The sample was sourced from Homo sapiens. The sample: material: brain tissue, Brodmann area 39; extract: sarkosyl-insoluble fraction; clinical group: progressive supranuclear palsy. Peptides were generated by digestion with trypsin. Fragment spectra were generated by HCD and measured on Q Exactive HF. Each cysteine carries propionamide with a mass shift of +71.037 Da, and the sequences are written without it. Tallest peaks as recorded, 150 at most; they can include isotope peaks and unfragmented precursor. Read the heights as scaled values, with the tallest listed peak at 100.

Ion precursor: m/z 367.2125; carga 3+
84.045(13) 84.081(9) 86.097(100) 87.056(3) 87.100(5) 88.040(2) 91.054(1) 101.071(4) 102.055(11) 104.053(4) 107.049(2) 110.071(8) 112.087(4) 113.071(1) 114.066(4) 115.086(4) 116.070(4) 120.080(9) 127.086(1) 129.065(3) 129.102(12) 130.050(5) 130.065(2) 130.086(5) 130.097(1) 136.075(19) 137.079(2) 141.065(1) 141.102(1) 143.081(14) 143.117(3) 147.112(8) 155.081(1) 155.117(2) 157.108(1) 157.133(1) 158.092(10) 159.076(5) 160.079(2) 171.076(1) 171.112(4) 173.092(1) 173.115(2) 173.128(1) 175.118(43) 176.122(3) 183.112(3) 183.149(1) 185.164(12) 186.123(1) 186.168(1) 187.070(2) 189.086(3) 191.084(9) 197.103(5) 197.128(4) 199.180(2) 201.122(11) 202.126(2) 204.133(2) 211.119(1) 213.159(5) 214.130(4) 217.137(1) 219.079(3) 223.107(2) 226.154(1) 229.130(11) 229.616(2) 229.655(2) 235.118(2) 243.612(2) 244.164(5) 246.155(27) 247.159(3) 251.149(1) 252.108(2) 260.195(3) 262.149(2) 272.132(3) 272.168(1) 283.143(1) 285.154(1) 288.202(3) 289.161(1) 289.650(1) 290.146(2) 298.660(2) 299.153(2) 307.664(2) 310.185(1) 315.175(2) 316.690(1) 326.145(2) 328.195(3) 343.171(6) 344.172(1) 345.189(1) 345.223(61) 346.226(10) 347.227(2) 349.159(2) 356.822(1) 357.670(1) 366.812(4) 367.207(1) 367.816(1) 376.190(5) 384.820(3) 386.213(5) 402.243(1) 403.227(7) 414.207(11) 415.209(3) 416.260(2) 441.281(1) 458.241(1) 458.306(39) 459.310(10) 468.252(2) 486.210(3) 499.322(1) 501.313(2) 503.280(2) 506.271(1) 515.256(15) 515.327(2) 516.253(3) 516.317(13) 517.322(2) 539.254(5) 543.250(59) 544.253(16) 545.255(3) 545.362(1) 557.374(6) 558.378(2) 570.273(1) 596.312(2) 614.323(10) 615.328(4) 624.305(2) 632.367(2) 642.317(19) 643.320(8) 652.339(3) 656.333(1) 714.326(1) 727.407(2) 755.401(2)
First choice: GREAEVLVAR - very high
Mods: none; Theoretical neutral mass: 1098.6146 Da; Observed mass: 1098.616 Da; Residues whose order the peaks leave open: G1-R2
Ion assignments:
m/z 84.045: immonium E-18
m/z 86.097: immonium L/I
m/z 87.100: immonium L/I 13C
m/z 102.055: immonium E
m/z 112.087: immonium R-17
m/z 143.117: internal VA-28
m/z 157.108: y1-18
m/z 158.092: y1-17
m/z 171.112: internal VA
m/z 173.115: y3^2+
m/z 175.118: y1
m/z 176.122: y1 13C
m/z 185.164: internal VL-28
m/z 186.168: internal VL-28 13C
m/z 197.103: b2-17
m/z 213.159: internal VL
m/z 214.130: b2
m/z 229.130: y2-17
m/z 229.655: y4^2+
m/z 246.155: y2
m/z 247.159: y2 13C
m/z 315.175: a3
m/z 326.145: b3-17
m/z 328.195: y3-17
m/z 343.171: b3
m/z 344.172: b3 13C
m/z 345.223: y3
m/z 346.226: y3 13C
m/z 347.227: y3 13C2
m/z 386.213: a4
m/z 414.207: b4
m/z 415.209: b4 13C
m/z 441.281: y4-17
m/z 458.306: y4
m/z 459.310: y4 13C
m/z 515.256: a5
m/z 543.250: b5
m/z 544.253: b5 13C
m/z 545.255: b5 13C2
m/z 557.374: y5
m/z 558.378: y5 13C
m/z 614.323: a6
m/z 615.328: a6 13C
m/z 624.305: b6-18
m/z 642.317: b6
m/z 643.320: b6 13C
m/z 727.407: a7
m/z 755.401: b7